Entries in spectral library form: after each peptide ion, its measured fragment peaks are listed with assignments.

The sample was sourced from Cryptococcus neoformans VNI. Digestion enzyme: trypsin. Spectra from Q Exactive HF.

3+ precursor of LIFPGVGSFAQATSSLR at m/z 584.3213
60.045 31 imm S
63.319 26
63.559 24
70.066 135 imm P
72.081 236 imm V
74.061 64 imm T
84.045 140 imm Q-NH3
86.097 999 imm L/I
101.071 255 imm Q
120.081 593 imm F
125.447 25
129.066 29
129.102 69
136.076 72
145.098 25 int. AT-CO
147.113 47
155.082 89 int. PG
159.092 62
173.092 39 int. AT
173.128 33 int. SL-CO
175.119 85 y1
183.076 33
185.165 71
199.180 582 a2
200.103 83 int. AQ
201.087 35
201.124 47 int. SL
213.159 24
214.701 28
219.112 29 int. FA
227.175 649 b2
254.150 73 int. PGV
274.120 26
302.150 37 int. FPG
304.060 68
311.170 28 int. PGVG
329.222 63
363.165 67 int. GSFA
372.703 61 y7-H2O 2+
374.243 102 b3
375.234 108 y3
380.192 48
398.202 39 int. PGVGS
421.244 27
458.236 25
462.267 252 y4
476.234 27
545.270 37 int. PGVGSF
563.314 397 y5
624.315 34
627.387 70 b6
634.351 319 y6
677.203 26
681.345 36
689.359 55 y14 2+
710.334 47
713.300 78
745.380 39 y7-NH3
762.416 51 y7
763.405 42
771.438 39 b8
911.952 30
1321.779 31
1328.143 31
Conf.: very strong, 99%

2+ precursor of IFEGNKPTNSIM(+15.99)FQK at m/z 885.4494
50.489 62
54.434 74
72.264 65
86.097 185 imm L/I
92.380 60
93.355 65
103.564 69
110.374 59
120.081 103 imm F
129.102 384 y1-H2O
136.076 91
147.113 266 y1
175.119 75
214.576 999
233.165 172 a2
243.146 130 b2-H2O
261.159 242 b2
272.172 929
275.171 236 y2
301.114 74 int. EGN
304.035 126
390.201 140 b3
394.171 87
407.794 74
422.238 308 y3
429.209 95 b4-H2O
438.143 76
466.304 74
498.739 69
505.274 80 y4-CH4SO
510.221 67
525.727 72
544.240 80 b5-NH3
561.268 156 b5
569.274 147 y4
668.304 97
672.331 79 b6-NH3
689.364 176 b6
690.850 85 y12 2+
739.338 71
739.413 78
755.881 84
799.732 79
853.447 204 parent-CH4SO 2+
1545.969 85
Conf.: very strong, 99%

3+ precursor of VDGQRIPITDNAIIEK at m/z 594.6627
55.055 55
70.066 248 imm P
72.081 999 imm V
74.060 44 y1 2+
84.081 25 imm K-NH3
86.097 232 imm L/I
87.056 19 imm N
102.055 19 imm E
116.071 34
120.081 46
129.102 68 y1-H2O
130.086 21 y1-NH3
143.117 27
147.112 97 y1
169.097 91
173.092 34
173.128 19
175.119 31
183.149 87 int. IP-CO
187.107 182 a2
201.086 212
201.122 30
211.143 40 int. IP
212.963 102
212.976 16
215.102 249 b2
217.081 28 int. TD
258.144 32 y2-H2O
276.154 65 y2
278.644 21 b5 2+
288.203 28
300.154 32
312.186 23
321.189 91
327.172 21
334.179 23
335.186 59 b6 2+
369.715 32
374.707 33 b7-H2O 2+
383.191 50
383.713 149 b7 2+
389.238 87 y3
402.161 24 int. TDNA
426.257 88
440.254 36 b8 2+
452.242 17 y8 2+
455.271 17 int. GQRI
471.254 21
490.778 18 b9 2+
494.581 57
496.277 24
502.322 51 y4
556.283 41 b5
557.311 46 y10 2+
570.297 26
573.365 27
651.354 16 b6-H2O
669.365 117 b6
687.402 46 y6
741.368 65
784.442 72 y14 2+
802.428 35 y7
841.953 43 y15 2+
903.474 37 y8
Conf.: very strong, 99%

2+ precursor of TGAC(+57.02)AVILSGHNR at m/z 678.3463
51.617 134
51.861 101
52.218 105
53.238 94
61.398 94
68.885 140
78.454 112
87.306 105
118.685 123
134.769 109
139.030 121
155.859 117
174.984 128
175.119 135 y1
194.835 115
214.119 938
214.132 999
252.109 294
297.335 121
341.523 112
351.178 280
380.028 149
390.146 170 b4
461.181 167 b5
461.535 143
483.245 153 y4
570.276 295 y5
592.601 128
592.898 127
683.359 297 y6
799.483 145
1092.868 151
Conf.: very strong, 99%

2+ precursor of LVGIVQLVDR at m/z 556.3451
56.050 16
70.066 124
72.081 242 imm V
84.045 36 imm Q-NH3
84.081 16
86.097 788 imm L/I
101.071 45 imm Q
104.053 25
115.087 84
120.081 369
129.102 32 int. VG-CO
143.081 107
143.118 86 int. GI-CO
147.113 24
157.097 25 int. VG
171.113 32 int. GI
175.119 73 y1
185.092 15
185.165 999 a2
187.144 18
199.180 24
211.144 15
213.159 480 b2
221.128 26
226.119 65
227.102 15
228.134 23 int. VQ
231.112 70
245.113 35
245.129 37
249.123 63
270.181 313 b3
290.148 84 y2
302.149 23
303.154 28
339.201 34
344.196 40
355.269 176 a4
365.216 19 y6 2+
369.249 33 int. VGIV
373.186 213
379.208 42
383.264 93 b4
389.214 66 y3
391.197 79
415.234 16
458.275 24
476.287 21
482.334 18 b5
486.271 48
487.274 65
502.297 73 y4
504.226 21
504.795 19
534.252 20
605.303 377
606.306 516
610.391 17 b6
619.318 18
630.355 135 y5
719.390 42
729.424 191 y6
820.436 23
899.527 109 y8
Conf.: very strong, 99%